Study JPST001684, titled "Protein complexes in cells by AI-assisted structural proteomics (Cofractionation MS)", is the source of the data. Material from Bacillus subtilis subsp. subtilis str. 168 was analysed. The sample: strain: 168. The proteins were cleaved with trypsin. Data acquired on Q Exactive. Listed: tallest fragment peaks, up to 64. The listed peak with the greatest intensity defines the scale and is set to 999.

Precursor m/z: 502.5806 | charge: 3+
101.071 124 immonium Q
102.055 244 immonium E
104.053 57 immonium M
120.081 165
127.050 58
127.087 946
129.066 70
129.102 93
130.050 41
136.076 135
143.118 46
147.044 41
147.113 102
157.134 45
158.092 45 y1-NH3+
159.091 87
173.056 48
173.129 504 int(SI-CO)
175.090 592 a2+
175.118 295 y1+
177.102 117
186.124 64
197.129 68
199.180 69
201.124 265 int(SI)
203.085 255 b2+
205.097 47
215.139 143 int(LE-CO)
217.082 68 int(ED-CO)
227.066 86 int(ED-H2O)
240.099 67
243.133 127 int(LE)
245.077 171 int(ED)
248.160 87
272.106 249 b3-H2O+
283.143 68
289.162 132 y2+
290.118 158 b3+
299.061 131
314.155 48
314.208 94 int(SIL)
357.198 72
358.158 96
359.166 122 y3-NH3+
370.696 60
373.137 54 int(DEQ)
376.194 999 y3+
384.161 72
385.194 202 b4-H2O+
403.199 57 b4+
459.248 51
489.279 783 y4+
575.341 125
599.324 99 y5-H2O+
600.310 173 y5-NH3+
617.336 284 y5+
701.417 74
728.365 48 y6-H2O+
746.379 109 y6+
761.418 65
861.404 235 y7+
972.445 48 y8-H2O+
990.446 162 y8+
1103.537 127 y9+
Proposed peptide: AMSILEDEQLSNR
How sure: 0.99
Also possible: -
Formula: C61H104N18O24S; Calculated monoisotopic mass: 1504.7192 Da; Precursor error: +0.5 ppm; Matched intensity: 69%; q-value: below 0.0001; Protein: N-acetyl-alpha-D-glucosaminyl L-malate synthase (bshA, P42982); Position in protein: 332-344; Species: Bacillus subtilis; Neutral mass: 1504.720 Da; Residues whose order the peaks leave open: A1-M2